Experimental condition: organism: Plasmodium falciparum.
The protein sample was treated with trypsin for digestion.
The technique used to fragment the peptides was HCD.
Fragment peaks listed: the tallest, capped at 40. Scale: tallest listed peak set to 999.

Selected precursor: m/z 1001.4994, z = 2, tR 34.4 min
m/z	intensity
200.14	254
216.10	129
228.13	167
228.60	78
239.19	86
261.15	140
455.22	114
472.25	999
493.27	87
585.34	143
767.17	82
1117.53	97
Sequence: NINTDITIC(cam)DGSIIPNNK
ID confidence: 0.90
Other possibilities: nothing close
PTMs: carbamidomethylation on C9 | Calculated mass: 2000.9837 Da | Intensity explained: 86% | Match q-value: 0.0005
Peak assignments:
200.14	254	a2
216.10	129	int. NT
228.13	167	b2
228.60	78	none
239.19	86	none
261.15	140	y2
455.22	114	y4-NH3
472.25	999	y4
493.27	87	none
585.34	143	y5
767.17	82	none
1117.53	97	y10